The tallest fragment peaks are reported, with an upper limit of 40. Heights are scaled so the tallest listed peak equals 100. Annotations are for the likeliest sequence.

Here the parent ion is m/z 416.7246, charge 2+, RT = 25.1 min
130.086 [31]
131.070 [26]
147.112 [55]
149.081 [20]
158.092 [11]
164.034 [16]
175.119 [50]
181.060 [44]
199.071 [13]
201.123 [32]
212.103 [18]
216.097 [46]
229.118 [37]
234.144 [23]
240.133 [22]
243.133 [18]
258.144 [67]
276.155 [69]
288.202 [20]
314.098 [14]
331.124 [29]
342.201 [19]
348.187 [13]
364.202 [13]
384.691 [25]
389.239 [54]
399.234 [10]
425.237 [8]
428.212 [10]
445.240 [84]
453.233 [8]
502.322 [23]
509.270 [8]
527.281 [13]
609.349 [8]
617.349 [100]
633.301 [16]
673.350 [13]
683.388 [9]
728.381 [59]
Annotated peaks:
mz,ion
147.112,y1
276.155,y2
389.239,y3
502.322,y4
617.349,y5
216.097,b2
331.124,b3
130.086,y1-NH3
258.144,y2-H2O
728.381,y6-NH3
364.202,y6-H2O^2+
199.071,b2-NH3
314.098,b3-NH3
201.123,internal-DI-CO
229.118,internal-DI
243.133,internal-IE
342.201,internal-DII
First choice: SQDIIEK [99%]
Mods: none; Error: +1.0 ppm; Intensity explained: 59%; Cleavages seen: 5 of 6; Protein match: Remodeling and spacing factor 1 (Rsf1, E9PWW9); Location: 364-370; Neutral mass: 831.435 Da; Stretches of unproven order: S1-Q2

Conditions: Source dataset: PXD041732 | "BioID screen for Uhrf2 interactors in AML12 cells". The sample material stems from Mus musculus. Recorded for this sample: strain: AML12; material: hepatocyte cell line cells; genotype: doxycycline-inducible Uhrf2-BioID; treatment: doxycycline + MG-132; dose: doxycycline 10 ug/ml, MG-132 5 uM; medium: DMEM, 10% FBS, 1% penicillin/streptomycin, 50 uM biotin; extract: streptavidin pull-down of biotinylated proteins. Protease used: trypsin. Note that the instrument was Q Exactive HF.